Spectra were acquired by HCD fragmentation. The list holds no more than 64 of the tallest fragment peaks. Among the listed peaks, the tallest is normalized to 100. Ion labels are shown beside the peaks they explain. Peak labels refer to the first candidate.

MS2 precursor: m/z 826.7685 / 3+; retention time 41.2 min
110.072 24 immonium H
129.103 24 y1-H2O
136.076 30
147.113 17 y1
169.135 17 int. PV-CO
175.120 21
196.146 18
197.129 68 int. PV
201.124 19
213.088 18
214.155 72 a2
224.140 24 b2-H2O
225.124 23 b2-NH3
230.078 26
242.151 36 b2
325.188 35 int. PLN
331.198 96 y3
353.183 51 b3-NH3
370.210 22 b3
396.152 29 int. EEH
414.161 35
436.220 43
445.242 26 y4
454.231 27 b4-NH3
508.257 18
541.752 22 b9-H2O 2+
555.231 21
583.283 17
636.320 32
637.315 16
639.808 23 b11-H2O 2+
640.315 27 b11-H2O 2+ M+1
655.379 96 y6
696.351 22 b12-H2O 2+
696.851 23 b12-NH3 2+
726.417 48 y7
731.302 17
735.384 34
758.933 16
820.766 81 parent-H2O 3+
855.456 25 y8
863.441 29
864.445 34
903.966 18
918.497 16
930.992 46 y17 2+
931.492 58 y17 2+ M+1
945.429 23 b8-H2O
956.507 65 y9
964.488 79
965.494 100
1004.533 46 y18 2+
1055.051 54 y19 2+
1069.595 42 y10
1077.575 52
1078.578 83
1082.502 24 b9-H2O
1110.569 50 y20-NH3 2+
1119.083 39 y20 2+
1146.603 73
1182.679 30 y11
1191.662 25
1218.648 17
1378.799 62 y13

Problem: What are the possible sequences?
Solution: QLQTFSEEHPVLLTEAPLNPSK
Estimated confidence: very strong

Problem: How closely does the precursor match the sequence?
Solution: The calculated m/z equals 826.7673; accordingly, the error equals +1.4 ppm.

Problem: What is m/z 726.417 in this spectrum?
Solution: The ion observed at m/z 726.417 is y7. It represents the last 7 residues (APLNPSK), charge 1+.